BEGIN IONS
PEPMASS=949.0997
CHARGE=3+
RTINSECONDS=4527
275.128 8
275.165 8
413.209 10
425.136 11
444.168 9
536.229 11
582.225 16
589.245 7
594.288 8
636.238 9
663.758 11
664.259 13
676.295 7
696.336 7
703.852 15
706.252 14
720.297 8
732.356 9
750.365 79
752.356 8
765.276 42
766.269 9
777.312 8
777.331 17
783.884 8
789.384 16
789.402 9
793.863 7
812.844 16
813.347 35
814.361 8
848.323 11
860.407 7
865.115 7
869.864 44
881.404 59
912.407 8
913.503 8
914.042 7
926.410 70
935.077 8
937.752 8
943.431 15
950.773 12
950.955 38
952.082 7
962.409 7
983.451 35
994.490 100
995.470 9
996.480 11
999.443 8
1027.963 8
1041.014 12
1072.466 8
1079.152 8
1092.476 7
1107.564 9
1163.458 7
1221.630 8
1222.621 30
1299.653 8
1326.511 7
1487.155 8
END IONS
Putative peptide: HDGDPNEPVSDYINANIIMPEFETK
Confidence: confident
PTMs: none; Error: -4.9 ppm; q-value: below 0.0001; Protein: Tyrosine-protein phosphatase non-receptor type 11 (PTPN11, Q06124); Residues: 293-317; Organism: Homo sapiens; Cleavage: one end was not made by the enzyme; Residues the ladder does not order: H1-D4, P5-N6, P8-D11, P20-K25
Assignments: 750.365 (y6); 881.404 (y7); 994.490 (y8); 1107.564 (y9); 1221.630 (y10); 703.852 (y12^2); 1041.014 (y18^2); 425.136 (b4); 636.238 (b6); 765.276 (b7); 1163.458 (b11); 582.225 (b11^2); 1326.511 (b12); 663.758 (b12^2); 720.297 (b13^2); 777.331 (b14^2); 812.844 (b15^2); 869.864 (b16^2); 926.410 (b17^2); 732.356 (y6-18); 943.431 (precursor-17^3); 664.259 (b12^2 13C)

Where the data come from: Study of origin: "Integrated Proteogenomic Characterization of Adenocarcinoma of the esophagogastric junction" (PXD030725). This sample is of Homo sapiens origin. Conditions of this sample: material: esophagogastric junction tissue. The digestion used trypsin. Instrument of acquisition: autoflex.